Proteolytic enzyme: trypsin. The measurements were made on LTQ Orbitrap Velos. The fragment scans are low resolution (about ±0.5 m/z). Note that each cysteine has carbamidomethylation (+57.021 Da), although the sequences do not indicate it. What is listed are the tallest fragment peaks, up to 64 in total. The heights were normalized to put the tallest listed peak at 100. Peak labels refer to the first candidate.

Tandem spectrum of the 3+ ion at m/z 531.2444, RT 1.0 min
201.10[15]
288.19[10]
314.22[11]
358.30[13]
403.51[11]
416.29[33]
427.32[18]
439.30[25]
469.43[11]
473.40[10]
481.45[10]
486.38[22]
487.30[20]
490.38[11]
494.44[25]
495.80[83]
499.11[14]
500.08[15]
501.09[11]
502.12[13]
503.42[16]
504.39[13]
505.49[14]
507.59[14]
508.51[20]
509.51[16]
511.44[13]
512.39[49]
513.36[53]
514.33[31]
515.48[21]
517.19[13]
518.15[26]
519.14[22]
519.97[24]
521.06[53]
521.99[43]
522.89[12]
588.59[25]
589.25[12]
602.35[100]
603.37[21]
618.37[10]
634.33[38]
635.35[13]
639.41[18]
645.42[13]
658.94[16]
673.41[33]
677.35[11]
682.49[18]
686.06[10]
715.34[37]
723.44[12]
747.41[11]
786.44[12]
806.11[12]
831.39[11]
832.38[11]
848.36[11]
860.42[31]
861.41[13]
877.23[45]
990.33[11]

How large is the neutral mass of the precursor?
Mass (neutral) 1590.711 Da, computed as (m/z − 1.00728) × 3.

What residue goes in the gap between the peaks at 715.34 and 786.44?
gap=71.10; residue=alanine (A); residue mass=71.04

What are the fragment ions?
y5+ at 602.35; b8++ at 495.80; b7+ at 877.23; y6+ at 715.34; y4+ at 416.29; b7++ at 439.30; y5+ M+1 at 603.37; b10++ at 639.41; y11++ at 682.49; a2+ or y2-NH3+ at 201.10; b4-H2O+ at 499.11; y6++ at 358.30; b4+ at 517.19; b6+ at 806.11; y7+ at 786.44; b12++ at 723.44; b8+ at 990.33; b5+ at 677.35

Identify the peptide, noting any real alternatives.
1) DICQCEALWTPAK, 0.99

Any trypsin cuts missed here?
Count: 0.

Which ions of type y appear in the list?
y4, y5, y6, y7 and y11.

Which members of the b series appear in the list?
b4, b5, b6, b7, b8, b10 and b12.

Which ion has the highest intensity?
At m/z 602.35: y5+, corresponding to the last 5 residues (WTPAK), charge 1+.